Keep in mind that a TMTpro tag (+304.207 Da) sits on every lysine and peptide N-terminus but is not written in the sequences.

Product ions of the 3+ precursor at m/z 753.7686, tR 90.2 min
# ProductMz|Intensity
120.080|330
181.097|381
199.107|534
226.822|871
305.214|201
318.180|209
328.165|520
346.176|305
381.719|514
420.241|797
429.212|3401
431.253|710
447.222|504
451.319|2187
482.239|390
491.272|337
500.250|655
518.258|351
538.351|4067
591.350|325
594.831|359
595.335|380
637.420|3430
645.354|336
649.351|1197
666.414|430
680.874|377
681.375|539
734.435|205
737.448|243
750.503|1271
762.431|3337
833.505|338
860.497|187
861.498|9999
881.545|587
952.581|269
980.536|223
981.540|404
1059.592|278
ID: N[+0.9840]GTALVPTFTAMIVSK
Match confidence: 99%
Could also be: none close
PTMs: deamidation on N1
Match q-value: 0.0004
From protein: DNA topoisomerase 1 (topA, Q6MP96)
Species: Bdellovibrio bacteriovorus
Precursor neutral mass: 2258.284 Da
Order taken from the database: G2-A4, P7-T8, F9-T10
Fragment ions:
120.080	immonium F
181.097	PT-H2O internal
199.107	PT internal
305.214	cleaved tag
328.165	PTF-H2O internal
346.176	PTF internal
420.241	b1
447.222	PTFT internal
451.319	y1
518.258	PTFTA internal
538.351	y2
637.420	y3
649.351	b4
734.435	a5
750.503	y4
762.431	b5
833.505	a6
861.498	b6
881.545	y5
952.581	y6
1059.592	b8

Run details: Proteins were cut into peptides with trypsin. The mass spectrometer was Orbitrap Fusion Lumos.